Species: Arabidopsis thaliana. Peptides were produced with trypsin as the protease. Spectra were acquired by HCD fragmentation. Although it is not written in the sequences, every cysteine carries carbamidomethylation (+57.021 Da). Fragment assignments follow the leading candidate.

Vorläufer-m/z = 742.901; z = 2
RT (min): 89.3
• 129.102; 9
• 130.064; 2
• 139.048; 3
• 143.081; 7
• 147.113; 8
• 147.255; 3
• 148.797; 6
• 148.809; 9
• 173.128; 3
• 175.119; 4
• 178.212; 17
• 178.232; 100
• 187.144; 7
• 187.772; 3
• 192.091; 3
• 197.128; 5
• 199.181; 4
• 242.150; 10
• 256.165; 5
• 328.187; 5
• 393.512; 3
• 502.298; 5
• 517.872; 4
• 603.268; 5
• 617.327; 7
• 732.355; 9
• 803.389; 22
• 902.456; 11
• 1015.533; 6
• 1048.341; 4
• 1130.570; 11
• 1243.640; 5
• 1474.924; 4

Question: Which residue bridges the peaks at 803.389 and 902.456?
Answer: A residue mass of 99.068, that of valine (V), matches the observed gap of 99.067.

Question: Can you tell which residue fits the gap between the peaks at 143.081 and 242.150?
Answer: Gap: 99.069 | Match: valine (V) | Residue mass: 99.068

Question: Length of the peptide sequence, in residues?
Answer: It has 15 residues.

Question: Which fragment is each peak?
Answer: 129.102 y(1)-H2O, 143.081 b(2), 147.113 y(1), 242.150 b(3), 328.187 internal-VLD, 502.298 y(5), 617.327 y(6), 732.355 y(7), 803.389 y(8), 902.456 y(9), 1015.533 y(10), 1130.570 y(11), 1243.640 y(12)

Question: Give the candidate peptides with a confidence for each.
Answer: AAVLDLVADDGQGIK [very high, 99%]

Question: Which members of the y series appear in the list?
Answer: y1, y5, y6, y7, y8, y9, y10, y11 and y12.

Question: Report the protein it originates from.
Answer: Putative DEAD-box ATP-dependent RNA helicase 29 (RH29, O49289), residues 634 to 648 (not unique: other genes encoding it, 2).